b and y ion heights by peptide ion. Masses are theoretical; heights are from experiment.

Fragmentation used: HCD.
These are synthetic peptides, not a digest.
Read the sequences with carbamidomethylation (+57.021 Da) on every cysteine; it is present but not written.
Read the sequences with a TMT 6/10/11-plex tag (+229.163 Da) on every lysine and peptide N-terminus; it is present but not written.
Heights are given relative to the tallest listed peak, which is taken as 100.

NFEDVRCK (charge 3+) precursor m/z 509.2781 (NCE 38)
344.213(6) b(1)
346.707(2) y(3)(2+)
376.276(5) y(1)
396.242(100) y(4)(2+)
453.755(2) y(5)(2+)
491.282(4) b(2)
495.764(1) b(6)(2+)
536.306(11) y(2)
620.324(5) b(3)
735.351(33) b(4)

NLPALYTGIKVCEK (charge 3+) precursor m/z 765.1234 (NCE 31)
344.213(26) b(1)
376.276(21) y(1)
457.297(47) b(2)
505.318(5) y(2)
561.341(8) y(5)(2+)
617.883(5) y(6)(2+)
625.387(5) b(4)
646.394(8) y(7)(2+)
665.349(13) y(3)
696.918(11) y(8)(2+)
738.471(11) b(5)
778.450(13) y(9)(2+)
815.011(11) b(11)(2+)
834.992(5) y(10)(2+)
870.510(5) y(11)(2+)
895.026(3) b(12)(2+)
901.534(5) b(6)
919.036(100) y(12)(2+)
959.547(11) b(13)(2+)
975.579(18) y(13)(2+)
1002.582(5) b(7)
1059.604(8) b(8)
1121.675(5) y(5)
1172.688(3) b(9)
1291.781(3) y(7)
1392.828(3) y(8)

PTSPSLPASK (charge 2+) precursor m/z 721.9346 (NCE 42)
327.223(3) b(1)
376.276(21) y(1)
428.271(33) b(2)
463.308(25) y(2)
515.303(36) b(3)
534.345(6) y(3)
612.355(1) b(4)
631.398(100) y(4)
699.387(31) b(5)
744.482(11) y(5)
812.472(19) b(6)
831.514(3) y(6)
909.524(1) b(7)
928.567(21) y(7)
980.561(2) b(8)
1015.599(4) y(8)
1067.593(1) b(9)

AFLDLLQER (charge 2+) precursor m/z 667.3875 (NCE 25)
175.119(43) y(1)
301.207(10) b(1)
432.220(8) y(3)
448.276(8) b(2)
676.387(100) b(4)
773.415(12) y(6)
789.471(21) b(5)
886.499(8) y(7)
902.555(30) b(6)
1030.613(18) b(7)
1033.568(16) y(8)
1159.656(36) b(8)

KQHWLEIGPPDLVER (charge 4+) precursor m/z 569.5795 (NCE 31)
175.119(7) y(1)
304.162(2) y(2)
346.880(18) b(4)(3+)
358.247(1) b(2)(2+)
364.701(8) y(6)(2+)
384.574(14) b(5)(3+)
403.230(6) y(3)
413.227(55) y(7)(2+)
426.776(37) b(3)(2+)
427.589(45) b(6)(3+)
441.738(3) y(8)(2+)
465.283(4) b(7)(3+)
484.291(18) b(8)(3+)
516.314(18) y(4)
516.641(5) b(9)(3+)
519.816(30) b(4)(2+)
548.992(1) b(10)(3+)
576.358(27) b(5)(2+)
631.341(13) y(5)
640.879(100) b(6)(2+)
697.421(22) b(7)(2+)
725.932(82) b(8)(2+)
728.394(98) y(6)
825.446(25) y(7)
852.546(2) b(3)
880.498(3) b(11)(2+)
882.468(28) y(8)
995.552(7) y(9)
1124.595(6) y(10)

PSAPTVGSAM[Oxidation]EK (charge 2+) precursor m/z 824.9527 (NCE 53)
327.223(5) b(1)
376.276(27) y(1)
414.255(100) b(2)
485.292(40) b(3)
505.318(10) y(2)
582.345(4) b(4)
683.393(9) b(5)
782.461(2) b(6)
839.482(2) b(7)
926.514(2) b(8)